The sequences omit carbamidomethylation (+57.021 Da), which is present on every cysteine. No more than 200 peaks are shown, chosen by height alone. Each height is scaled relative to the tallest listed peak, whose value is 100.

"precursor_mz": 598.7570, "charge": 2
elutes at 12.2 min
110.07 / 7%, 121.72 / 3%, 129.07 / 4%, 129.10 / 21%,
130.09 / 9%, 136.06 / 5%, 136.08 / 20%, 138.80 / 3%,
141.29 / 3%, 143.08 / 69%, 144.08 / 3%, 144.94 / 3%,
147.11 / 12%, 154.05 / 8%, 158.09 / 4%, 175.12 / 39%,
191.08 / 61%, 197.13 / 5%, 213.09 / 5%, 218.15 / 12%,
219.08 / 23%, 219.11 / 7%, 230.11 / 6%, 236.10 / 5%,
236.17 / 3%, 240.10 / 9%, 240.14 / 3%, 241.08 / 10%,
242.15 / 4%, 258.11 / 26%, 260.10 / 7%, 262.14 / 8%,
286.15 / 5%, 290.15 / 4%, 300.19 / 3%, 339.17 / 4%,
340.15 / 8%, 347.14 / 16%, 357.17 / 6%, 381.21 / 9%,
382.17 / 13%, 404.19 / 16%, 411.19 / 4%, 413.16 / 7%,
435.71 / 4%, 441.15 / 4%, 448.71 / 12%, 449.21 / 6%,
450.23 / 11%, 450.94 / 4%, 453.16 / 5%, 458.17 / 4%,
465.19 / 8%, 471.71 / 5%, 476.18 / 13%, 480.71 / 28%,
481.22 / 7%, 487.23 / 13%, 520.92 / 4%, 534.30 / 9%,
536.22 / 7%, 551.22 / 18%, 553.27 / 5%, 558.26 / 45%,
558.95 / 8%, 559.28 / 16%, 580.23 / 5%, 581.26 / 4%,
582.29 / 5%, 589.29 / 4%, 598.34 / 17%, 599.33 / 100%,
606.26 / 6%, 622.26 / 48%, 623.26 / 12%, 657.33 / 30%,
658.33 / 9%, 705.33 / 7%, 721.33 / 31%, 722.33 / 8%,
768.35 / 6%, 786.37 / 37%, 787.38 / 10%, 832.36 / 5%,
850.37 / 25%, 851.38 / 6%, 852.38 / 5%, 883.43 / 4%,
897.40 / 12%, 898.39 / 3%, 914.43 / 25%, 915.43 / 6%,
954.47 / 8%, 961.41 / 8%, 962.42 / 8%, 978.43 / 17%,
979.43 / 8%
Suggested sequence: SMQEVAM[Oxidation]NDR - 99%
Mods: oxidation on M7
Precursor error: +2.7 ppm
Neutral mass: 1195.499 Da
Order not fixed by the main ion series: S1-M2
Identified fragments: 158.09 (y1-NH3), 175.12 (y1), 191.08 (a2), 219.08 (b2), 290.15 (y2), 339.17 (internal QEV-H2O), 347.14 (b3), 357.17 (internal QEV), 404.19 (y3), 458.17 (b4-H2O), 476.18 (b4), 480.71 (y8-H2O++), 481.22 (y8-H2O++ 13C), 487.23 (y4-CH4SO), 551.22 (y4), 558.26 (y5-CH4SO), 622.26 (y5), 623.26 (y5 13C), 657.33 (y6-CH4SO), 658.33 (y6-CH4SO 13C), 721.33 (y6), 722.33 (y6 13C), 786.37 (y7-CH4SO), 787.38 (y7-CH4SO 13C), 832.36 (y7-H2O), 850.37 (y7), 851.38 (y7 13C), 852.38 (y7 13C2), 914.43 (y8-CH4SO), 915.43 (y8-CH4SO 13C), 961.41 (y8-NH3), 978.43 (y8), 979.43 (y8 13C)

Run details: Digestion enzyme: trypsin. The spectra come from Q Exactive, and fragmentation was by HCD.